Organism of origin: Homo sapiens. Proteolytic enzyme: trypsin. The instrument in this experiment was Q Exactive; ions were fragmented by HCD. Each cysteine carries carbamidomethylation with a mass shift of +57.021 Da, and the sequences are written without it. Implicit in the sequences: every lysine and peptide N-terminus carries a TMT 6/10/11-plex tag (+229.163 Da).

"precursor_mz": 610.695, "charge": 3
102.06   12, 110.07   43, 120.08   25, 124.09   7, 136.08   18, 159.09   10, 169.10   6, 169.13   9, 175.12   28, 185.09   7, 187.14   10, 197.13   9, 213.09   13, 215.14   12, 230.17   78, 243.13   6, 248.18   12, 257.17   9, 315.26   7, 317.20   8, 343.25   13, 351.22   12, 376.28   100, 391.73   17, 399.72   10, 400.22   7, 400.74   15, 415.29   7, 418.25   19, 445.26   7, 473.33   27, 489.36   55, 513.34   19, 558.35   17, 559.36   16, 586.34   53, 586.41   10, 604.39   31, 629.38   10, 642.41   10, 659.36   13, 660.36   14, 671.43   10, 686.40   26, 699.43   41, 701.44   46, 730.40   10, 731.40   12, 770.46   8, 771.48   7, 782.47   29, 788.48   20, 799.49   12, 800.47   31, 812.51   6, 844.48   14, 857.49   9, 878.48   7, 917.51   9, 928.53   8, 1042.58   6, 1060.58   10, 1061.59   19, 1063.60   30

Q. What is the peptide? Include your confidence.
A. STPAITLESPDIK
Confidence: 0.99

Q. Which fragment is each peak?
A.
376.28: y1
489.36: y2
604.39: y3
701.44: y4
351.22: y4^2
788.48: y5
917.51: y6
317.20: b1
418.25: b2
586.34: b4
699.43: b5
800.47: b6
770.46: y5-18
782.47: b6-18
558.35: a4
671.43: a5
102.06: E immonium
230.17: intact tag

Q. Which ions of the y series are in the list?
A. y1, y2, y3, y4, y5 and y6.

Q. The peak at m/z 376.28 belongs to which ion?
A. Ion y1 is the peak at m/z 376.28: the last residue (K), charge 1+.